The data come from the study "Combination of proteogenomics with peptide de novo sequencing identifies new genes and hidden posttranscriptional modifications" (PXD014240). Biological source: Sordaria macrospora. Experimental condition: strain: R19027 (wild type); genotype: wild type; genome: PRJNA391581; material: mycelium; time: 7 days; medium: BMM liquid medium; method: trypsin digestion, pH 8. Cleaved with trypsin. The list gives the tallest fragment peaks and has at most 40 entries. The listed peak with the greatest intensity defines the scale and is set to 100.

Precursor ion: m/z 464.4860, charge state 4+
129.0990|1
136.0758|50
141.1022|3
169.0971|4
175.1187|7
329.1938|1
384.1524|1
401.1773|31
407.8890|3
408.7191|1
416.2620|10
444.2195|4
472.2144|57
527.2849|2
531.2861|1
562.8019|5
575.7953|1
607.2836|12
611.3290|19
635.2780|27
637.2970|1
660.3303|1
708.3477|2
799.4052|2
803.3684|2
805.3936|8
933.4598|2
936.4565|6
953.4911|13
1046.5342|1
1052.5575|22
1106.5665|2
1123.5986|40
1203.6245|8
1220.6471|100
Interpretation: REDAYPAVHREDQIR - high
Modifications: none; Formula: C78H123N27O26; Monoisotopic mass: 1853.9133 Da; Intensity explained: 89%; Backbone bonds with an ion: 11 of 14; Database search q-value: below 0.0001; Organism: Sordaria macrospora; Precursor neutral mass: 1853.915 Da; Stretches of unproven order: R1-D3, Q13-I14
Annotated peaks: 1220.6471 (y10), 472.2144 (b4), 136.0758 (immonium Y), 1123.5986 (y9), 401.1773 (b3), 635.2780 (b5), 1052.5575 (y8), 953.4911 (y7), 607.2836 (a5), 416.2620 (y3), 1203.6245 (y10-NH3), 175.1187 (y1), 936.4565 (y7-NH3), 169.0971 (int(PA)), 444.2195 (a4), 141.1022 (int(PA-CO)), 803.3684 (b7), 1106.5665 (y9-NH3), 799.4052 (y6-NH3), 660.3303 (y5), 384.1524 (b3-NH3), 531.2861 (y4), 408.7191 (y6 2+)